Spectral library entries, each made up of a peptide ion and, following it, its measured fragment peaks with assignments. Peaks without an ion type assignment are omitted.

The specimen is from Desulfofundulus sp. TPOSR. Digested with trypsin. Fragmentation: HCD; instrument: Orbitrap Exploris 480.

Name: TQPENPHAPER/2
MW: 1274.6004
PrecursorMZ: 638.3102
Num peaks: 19
175.120 43 y1
199.110 35 internal PE-CO
202.120 53 a2
212.107 30 b2-H2O
227.105 50 internal PE
230.115 287 b2
341.150 98 internal PEN
401.215 115 y3
410.709 99 y7^2
472.254 94 y4
475.231 47 y8^2
523.758 795 y9^2
579.274 64 y10-NH3^2
609.317 71 y5
646.295 35 internal PENPHA
706.364 269 y6
820.411 126 y7
1029.484 32 y9-NH3
1046.509 999 y9
Probability correct: 99%

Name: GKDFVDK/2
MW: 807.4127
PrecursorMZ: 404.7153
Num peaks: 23
120.082 39 imm(F)
129.103 999 y1-H2O
130.087 175 y1-NH3
147.114 330 y1
169.098 76 b2-NH3
186.125 149 b2
235.109 60 internal DF-CO
244.130 48 y2-H2O
245.115 34 y2-NH3
262.141 270 y2
263.105 109 internal DF
283.143 34 b3-H2O
301.152 89 b3
361.211 126 y3
362.172 44 internal DFV
367.694 46 y6-NH3^2
376.204 107 y6^2
396.205 55 prec-NH3^2
448.217 39 b4
508.277 190 y4
547.294 53 b5
623.306 655 y5
662.318 52 b6
Probability correct: 99%

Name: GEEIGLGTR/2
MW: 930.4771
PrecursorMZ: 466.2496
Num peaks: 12
102.056 131 imm(E)
143.119 116 internal IG-CO
159.077 374 a2
171.114 79 internal IG
175.120 110 y1
187.072 605 b2
316.116 268 b3
333.191 226 y3
446.273 103 y4
503.296 999 y5
616.381 420 y6
745.424 437 y7
Probability correct: 99%

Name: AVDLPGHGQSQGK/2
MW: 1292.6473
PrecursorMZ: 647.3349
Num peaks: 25
110.072 34 imm(H)
129.104 100 y1-H2O
130.088 29 y1-NH3
143.119 173 a2
147.114 48 y1
171.114 199 b2
204.136 83 y2
286.141 801 b3
371.232 81 a4
399.228 44 b4
419.225 53 y4
439.218 33 y9-H2O^2
439.712 32 y9-NH3^2
448.226 494 y9^2
495.764 36 y10-H2O^2
504.767 163 y10^2
562.281 45 y11^2
604.309 128 y6
638.325 44 prec-H2O^2
638.819 33 prec-NH3^2
741.368 106 y7
798.388 110 y8
877.431 94 y9-H2O
895.445 999 y9
1123.555 114 y11
Probability correct: 99%

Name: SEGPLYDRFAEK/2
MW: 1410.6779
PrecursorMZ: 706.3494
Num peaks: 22
129.103 227 y1-H2O
130.087 132 y1-NH3
136.077 860 imm(Y)
147.114 319 y1
155.083 75 internal GP
189.088 262 a2
217.083 215 b2
258.146 90 y2-H2O
274.104 70 b3
276.157 93 y2
569.801 383 y9^2
598.312 999 y10^2
650.369 171 y5
653.820 68 y11-H2O^2
697.343 103 prec-H2O^2
765.393 158 y6
928.451 344 y7
1041.535 127 y8
1136.548 139 b10
1138.594 114 y9
1195.618 279 y10
1265.591 275 b11
Probability correct: 99%

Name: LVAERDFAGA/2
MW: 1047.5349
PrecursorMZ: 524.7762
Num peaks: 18
102.056 18 imm(E)
120.081 20 imm(F)
129.066 22 y2-H2O
147.077 144 y2
173.093 47 internal AE-CO
185.166 497 a2
201.089 66 internal AE
213.161 161 b2
619.286 25 y6-NH3
636.316 46 y6
747.347 61 y7-H2O
765.357 103 y7
831.443 59 b7
836.394 999 y8
874.487 65 a8
902.475 93 b8
935.463 144 y9
959.496 27 b9
Probability correct: 99%